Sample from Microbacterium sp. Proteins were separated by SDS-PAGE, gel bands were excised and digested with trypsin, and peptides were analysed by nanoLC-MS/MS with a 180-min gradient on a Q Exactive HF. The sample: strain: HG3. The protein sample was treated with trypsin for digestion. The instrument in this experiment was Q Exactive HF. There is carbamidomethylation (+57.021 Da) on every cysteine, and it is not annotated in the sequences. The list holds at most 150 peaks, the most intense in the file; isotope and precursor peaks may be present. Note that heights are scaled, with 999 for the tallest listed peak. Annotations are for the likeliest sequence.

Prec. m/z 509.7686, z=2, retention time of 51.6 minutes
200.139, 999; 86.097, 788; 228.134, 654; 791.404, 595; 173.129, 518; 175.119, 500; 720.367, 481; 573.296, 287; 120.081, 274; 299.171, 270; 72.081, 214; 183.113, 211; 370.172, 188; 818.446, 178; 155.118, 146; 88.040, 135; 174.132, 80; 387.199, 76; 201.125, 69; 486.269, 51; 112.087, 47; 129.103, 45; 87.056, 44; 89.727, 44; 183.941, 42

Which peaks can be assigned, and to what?
y1 at 175.119 | y3 at 387.199 | y4 at 486.269 | y5 at 573.296 | y6 at 720.367 | y7 at 791.404 | b2 at 228.134 | b3 at 299.171 | y3-NH3 at 370.172 | a1 at 87.056 | a2 at 200.139 | immonium V at 72.081 | immonium L/I at 86.097 | immonium D at 88.040 | immonium R-NH3 at 112.087 | immonium F at 120.081

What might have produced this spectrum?
NLAFSVPDR, 0.99

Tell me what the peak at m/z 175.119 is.
Identity of m/z 175.119: y1 - the last residue (R), charge 1+.

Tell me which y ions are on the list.
y1, y3, y4, y5, y6 and y7.

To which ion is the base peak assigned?
The peak at m/z 200.139 is the ion a2, which here means the first 2 residues (NL), charge 1+, minus CO.

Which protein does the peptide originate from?
Hemolysin family protein (PWF71_10450, A0AAJ5V8L1, Microbacterium maritypicum), residues 126 to 134; the same sequence is also encoded elsewhere (other genes: 2).